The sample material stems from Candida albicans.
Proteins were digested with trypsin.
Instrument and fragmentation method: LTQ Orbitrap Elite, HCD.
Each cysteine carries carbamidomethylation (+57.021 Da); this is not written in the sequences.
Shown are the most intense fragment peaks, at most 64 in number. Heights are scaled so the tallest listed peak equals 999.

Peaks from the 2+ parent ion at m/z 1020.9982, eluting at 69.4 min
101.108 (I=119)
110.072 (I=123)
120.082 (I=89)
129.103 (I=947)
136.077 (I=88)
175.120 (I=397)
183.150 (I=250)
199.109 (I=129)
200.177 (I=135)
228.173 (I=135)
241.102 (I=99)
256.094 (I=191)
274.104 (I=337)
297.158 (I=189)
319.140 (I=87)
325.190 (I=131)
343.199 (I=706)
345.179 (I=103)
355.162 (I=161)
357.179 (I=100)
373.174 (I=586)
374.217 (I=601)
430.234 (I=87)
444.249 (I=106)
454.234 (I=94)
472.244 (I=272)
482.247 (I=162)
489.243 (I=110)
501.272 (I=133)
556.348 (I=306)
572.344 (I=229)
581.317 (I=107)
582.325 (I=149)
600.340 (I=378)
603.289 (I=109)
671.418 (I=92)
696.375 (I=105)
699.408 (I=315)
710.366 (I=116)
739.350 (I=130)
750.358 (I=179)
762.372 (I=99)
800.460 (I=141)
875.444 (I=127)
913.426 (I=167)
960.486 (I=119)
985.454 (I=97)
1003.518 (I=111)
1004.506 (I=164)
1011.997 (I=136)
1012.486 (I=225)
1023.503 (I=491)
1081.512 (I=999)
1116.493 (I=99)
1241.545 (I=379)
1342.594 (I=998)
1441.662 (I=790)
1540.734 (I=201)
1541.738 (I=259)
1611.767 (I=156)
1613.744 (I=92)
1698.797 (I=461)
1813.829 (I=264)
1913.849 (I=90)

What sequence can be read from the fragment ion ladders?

Charge 2+ and m/z 1020.9982 put the neutral mass of the precursor at 2039.982 Da.

The y ladder begins at 19.018 (water plus a proton) and is read from the C-terminus:
y1 175.120: +156.102 = R
y3 374.217: +199.097 = a gap consistent with A + Q
y4 489.243: +115.026 = D
y5 603.289: +114.046 = N
y6 750.358: +147.069 = F
y7 913.426: +163.068 = Y
y9 1081.512: +168.086 = a gap consistent with A + P
y10 1241.545: +160.033 = C(+57.02)
y11 1342.594: +101.049 = T
y12 1441.662: +99.068 = V
y13 1540.734: +99.072 = V
y14 1611.767: +71.033 = A
y15 1698.797: +87.030 = S
y16 1813.829: +115.032 = possibly D
Difference between MH+ and the last y ion: 227.16 = a gap consistent with K + V

b ladder (N-terminus first), start = proton (1.007):
b2 228.173: +227.166 = a gap consistent with K + V
b3 343.199: +115.026 = possibly D
b4 430.234: +87.035 = S
b5 501.272: +71.038 = A
b6 600.340: +99.068 = V
b7 699.408: +99.068 = V
b8 800.460: +101.052 = T
b9 960.486: +160.026 = C(+57.02)

These steps get as far as [227.166 Da][115.026 Da]SAVVTC[168.086 Da]YFND[199.097 Da]R, leaving the gaps open.

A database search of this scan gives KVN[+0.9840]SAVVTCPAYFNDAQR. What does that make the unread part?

KV weighs 227.163, for the gap of 227.166.
N[+0.9840] weighs 115.027, for the gap of 115.026.
PA weighs 168.090, for the gap of 168.086.
AQ weighs 199.096, for the gap of 199.097.
Total: 2039.973 Da calculated, 2039.982 Da from the precursor.

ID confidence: very high
Peak labels: 175.120 y1, 374.217 y3, 489.243 y4, 603.289 y5, 750.358 y6, 913.426 y7, 1081.512 y9, 1241.545 y10, 1342.594 y11, 1441.662 y12, 1540.734 y13, 1611.767 y14, 1698.797 y15, 1813.829 y16, 228.173 b2, 343.199 b3, 430.234 b4, 501.272 b5, 600.340 b6, 699.408 b7, 800.460 b8, 960.486 b9, 325.190 b3-H2O, 582.325 b6-H2O, 101.108 a1, 200.177 a2, 572.344 a6, 671.418 a7, 1011.997 p-H2O²⁺, 1012.486 p-NH3²⁺, 256.094 internal-N[+0.9840]SA-H2O, 274.104 internal-N[+0.9840]SA, 373.174 internal-VN[+0.9840]SA, 120.082 imm. F, 136.077 imm. Y, 1541.738 y13 iso1